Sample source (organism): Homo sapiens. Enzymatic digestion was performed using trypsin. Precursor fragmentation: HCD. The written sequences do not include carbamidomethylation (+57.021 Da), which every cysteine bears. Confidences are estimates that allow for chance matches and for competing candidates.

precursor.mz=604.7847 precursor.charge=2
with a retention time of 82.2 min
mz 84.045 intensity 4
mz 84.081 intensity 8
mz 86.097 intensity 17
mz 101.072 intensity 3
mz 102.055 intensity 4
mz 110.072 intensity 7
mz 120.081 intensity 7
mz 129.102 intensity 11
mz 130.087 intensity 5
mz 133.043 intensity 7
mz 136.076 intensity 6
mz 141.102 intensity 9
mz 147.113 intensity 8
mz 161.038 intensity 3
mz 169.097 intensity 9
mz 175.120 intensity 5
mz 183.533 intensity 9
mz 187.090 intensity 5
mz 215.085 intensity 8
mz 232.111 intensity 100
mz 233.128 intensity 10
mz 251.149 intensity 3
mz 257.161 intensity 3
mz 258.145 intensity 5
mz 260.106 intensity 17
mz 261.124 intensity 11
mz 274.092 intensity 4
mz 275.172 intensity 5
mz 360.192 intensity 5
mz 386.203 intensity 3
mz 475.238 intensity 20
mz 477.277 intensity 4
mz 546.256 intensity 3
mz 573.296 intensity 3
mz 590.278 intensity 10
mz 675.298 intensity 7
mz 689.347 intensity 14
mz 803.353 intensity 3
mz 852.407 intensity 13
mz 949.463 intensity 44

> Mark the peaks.
  147.113 y1
  275.172 y2
  590.278 y5
  689.347 y6
  852.407 y7
  949.463 y8
  475.238 y8 2+
  260.106 b2
  129.102 y1-H2O
  130.087 y1-NH3
  257.161 y2-H2O
  258.145 y2-NH3
  386.203 y3-H2O
  133.043 a1
  232.111 a2
  233.128 int. PY-CO
  261.124 int. PY
  360.192 int. VPY
  546.256 int. PYVDA
  675.298 int. PYVDAE
  84.045 imm. E-H2O
  84.081 imm. K-NH3
  101.072 imm. Q
  102.055 imm. E
  136.076 imm. Y

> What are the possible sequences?
1. CVPYVDAEQK (0.99)

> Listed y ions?
y1, y2, y5, y6, y7 and y8.

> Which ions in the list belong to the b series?
b2.